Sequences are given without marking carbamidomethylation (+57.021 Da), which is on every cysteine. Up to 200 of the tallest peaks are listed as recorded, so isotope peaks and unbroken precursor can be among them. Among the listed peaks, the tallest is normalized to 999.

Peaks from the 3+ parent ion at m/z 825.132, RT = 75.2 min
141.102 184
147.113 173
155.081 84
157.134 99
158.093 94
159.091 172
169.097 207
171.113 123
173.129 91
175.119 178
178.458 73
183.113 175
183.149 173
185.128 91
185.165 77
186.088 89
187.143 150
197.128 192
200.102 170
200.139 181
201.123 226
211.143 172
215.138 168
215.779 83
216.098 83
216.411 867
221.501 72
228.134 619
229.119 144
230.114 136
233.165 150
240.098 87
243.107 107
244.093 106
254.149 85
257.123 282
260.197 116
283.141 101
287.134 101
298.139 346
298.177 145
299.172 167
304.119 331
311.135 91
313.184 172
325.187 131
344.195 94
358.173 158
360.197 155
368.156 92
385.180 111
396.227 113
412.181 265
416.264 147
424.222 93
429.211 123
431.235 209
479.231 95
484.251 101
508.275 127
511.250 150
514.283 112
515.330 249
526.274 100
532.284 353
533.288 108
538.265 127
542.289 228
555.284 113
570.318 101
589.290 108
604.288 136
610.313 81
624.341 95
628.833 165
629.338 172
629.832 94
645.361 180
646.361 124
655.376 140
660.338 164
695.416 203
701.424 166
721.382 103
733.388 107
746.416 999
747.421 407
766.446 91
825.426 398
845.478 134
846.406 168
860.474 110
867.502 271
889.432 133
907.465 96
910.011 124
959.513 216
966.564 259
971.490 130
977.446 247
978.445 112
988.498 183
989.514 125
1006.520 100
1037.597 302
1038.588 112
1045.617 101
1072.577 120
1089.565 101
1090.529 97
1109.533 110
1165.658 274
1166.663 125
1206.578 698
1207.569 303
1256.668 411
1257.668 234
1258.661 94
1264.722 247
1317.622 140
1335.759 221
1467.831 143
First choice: ITQQAIVAQNAAVQAVTAHANILK, 99%
PTMs: none
Monoisotopic mass: 2472.3813 Da
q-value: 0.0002
Species: Bos taurus
Matched peaks:
mz,ion
147.113,y1
187.143,y3^2
197.128,b2-H2O
215.138,b2
260.197,y2
325.187,b3-H2O
542.289,b5
655.376,b6
695.416,y6
766.446,y7
860.474,y17^2
867.502,y8
910.011,y18^2
966.564,y9
1037.597,y10
1165.658,y11
1166.663,y11 M+1
1264.722,y12
1335.759,y13
Looks chimeric with: DLANGSIMWADVEAR (2+), giving y1 175.119, b2 229.119, y5 589.290, y7 846.406, y8 977.446, y9 1090.529

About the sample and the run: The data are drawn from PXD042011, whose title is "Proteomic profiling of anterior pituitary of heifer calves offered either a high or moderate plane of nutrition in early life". Organism(s): Bos taurus. Frozen pituitary tissue was bead-homogenised and the protein extracted, then digested with the PreOmics iST kit. Label-free LC-MS/MS used an M-Class UPLC coupled to a Q Exactive HF-X in random order. Proteins were quantified with MaxQuant. Conditions of this sample: material: anterior pituitary; time: 21 weeks of age. Proteins were subjected to digestion with trypsin. Fragmentation technique: HCD.